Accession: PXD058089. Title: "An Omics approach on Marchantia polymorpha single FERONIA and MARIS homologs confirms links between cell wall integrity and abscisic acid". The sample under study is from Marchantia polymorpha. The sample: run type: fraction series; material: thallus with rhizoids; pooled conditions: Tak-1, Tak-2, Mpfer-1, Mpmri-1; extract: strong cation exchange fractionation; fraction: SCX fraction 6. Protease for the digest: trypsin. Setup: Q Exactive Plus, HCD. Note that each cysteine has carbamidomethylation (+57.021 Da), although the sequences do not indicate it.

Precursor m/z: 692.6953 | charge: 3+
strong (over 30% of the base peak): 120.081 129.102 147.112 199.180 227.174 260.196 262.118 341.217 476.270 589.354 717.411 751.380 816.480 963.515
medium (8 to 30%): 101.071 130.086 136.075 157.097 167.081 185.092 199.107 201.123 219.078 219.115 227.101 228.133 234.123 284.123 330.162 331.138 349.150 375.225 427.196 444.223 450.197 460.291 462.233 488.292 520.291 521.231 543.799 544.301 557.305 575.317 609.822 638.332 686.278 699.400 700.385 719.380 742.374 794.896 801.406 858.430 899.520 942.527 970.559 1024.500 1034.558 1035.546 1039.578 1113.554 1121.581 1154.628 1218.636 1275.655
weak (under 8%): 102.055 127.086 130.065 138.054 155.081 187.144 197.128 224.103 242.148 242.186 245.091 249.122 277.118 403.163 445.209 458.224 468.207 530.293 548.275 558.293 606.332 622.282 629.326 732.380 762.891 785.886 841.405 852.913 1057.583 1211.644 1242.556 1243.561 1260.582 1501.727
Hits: {"LLNFSPEGPSAM[Oxidation]VQITDLK": "near certain, 99%"}
Calculated mass: 2075.0609 Da; Error: +1.5 ppm; Neutral mass: 2075.064 Da; Stretches of unproven order: P6-E7
Labelled peaks: 101.07 = Q immonium, 102.06 = E immonium, 120.08 = F immonium, 127.09 = GP-CO internal, 129.10 = y1-H2O, 130.09 = y1-NH3, 147.11 = y1, 155.08 = GP internal, 157.10 = SP-CO internal, 167.08 = SP-H2O internal, 185.09 = SP internal, 199.11 = PE-CO internal, 199.18 = a2, 219.08 = AM[Oxidation] internal, 227.10 = PE internal, 227.17 = b2, 228.13 = LN internal, 234.12 = NF-CO internal, 242.15 = QI internal, 242.19 = y2-H2O, 260.20 = y2, 262.12 = NF internal, 284.12 = PEG internal, 331.14 = NFS-H2O internal, 341.22 = b3, 349.15 = NFS internal, 375.23 = y3, 403.16 = PSAM[Oxidation] internal, 458.22 = QITD internal, 462.23 = LNFS internal, 468.21 = PEGPS internal, 476.27 = y4, 557.31 = b5-H2O, 558.29 = b5-NH3, 575.32 = b5, 589.35 = y5, 606.33 = y12-CH4SO^2+, 609.82 = y11^2+, 629.33 = y12-H2O^2+, 638.33 = y12^2+, 699.40 = y6-H2O, 700.39 = y6-NH3, 717.41 = y6, 719.38 = y14-CH4SO^2+, 742.37 = y14-H2O^2+, 751.38 = y14^2+, 762.89 = y15-CH4SO^2+, 785.89 = y15-H2O^2+, 794.90 = y15^2+, 801.41 = b7, 816.48 = y7, 841.41 = b8-NH3, 858.43 = b8, 899.52 = y8-CH4SO, 963.52 = y8, 970.56 = y9-CH4SO, 1024.50 = b10-H2O, 1034.56 = y9, 1057.58 = y10-CH4SO, 1113.55 = b11, 1121.58 = y10, 1218.64 = y11, 1243.56 = b12-NH3, 1260.58 = b12, 1275.66 = y12